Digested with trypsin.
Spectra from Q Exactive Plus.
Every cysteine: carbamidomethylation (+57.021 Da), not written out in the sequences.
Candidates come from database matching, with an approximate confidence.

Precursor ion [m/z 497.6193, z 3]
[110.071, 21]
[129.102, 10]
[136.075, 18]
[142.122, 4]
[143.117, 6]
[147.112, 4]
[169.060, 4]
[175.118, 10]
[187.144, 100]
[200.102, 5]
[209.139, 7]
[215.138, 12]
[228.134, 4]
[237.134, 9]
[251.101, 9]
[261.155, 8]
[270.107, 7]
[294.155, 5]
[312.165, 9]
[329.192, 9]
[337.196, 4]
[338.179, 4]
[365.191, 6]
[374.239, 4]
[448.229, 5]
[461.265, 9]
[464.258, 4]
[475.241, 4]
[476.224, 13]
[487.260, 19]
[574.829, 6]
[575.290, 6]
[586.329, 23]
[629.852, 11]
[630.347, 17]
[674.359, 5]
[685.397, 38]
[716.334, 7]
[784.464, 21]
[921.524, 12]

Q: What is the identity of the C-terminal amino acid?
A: R (arginine).

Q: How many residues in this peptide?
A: 15 residues long.

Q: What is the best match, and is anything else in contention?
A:
1) TLQAGVHVVVGTPGR (prob. 0.99)

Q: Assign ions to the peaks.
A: {"175.118": "y_1", "329.192": "y_3", "487.260": "y_5", "586.329": "y_6", "685.397": "y_7", "784.464": "y_8", "921.524": "y_9", "461.265": "y_9(2+)", "574.829": "y_12(2+)", "215.138": "b_2", "312.165": "y_3-17", "629.852": "y_13-18(2+)", "187.144": "a_2", "200.102": "QA internal", "209.139": "VH-28 internal", "228.134": "AGV internal", "237.134": "VH internal", "294.155": "GVH internal", "365.191": "AGVH internal", "110.071": "Imm-H"}

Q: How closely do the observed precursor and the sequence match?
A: The mass error is -0.3 ppm, as the calculated m/z is 497.6194.

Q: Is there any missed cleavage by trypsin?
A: There are none.

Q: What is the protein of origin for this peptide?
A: RNA helicase (PTTT1_LOCUS44432, A0A8J9X627), residues 66 to 80.

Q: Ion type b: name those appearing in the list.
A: b2.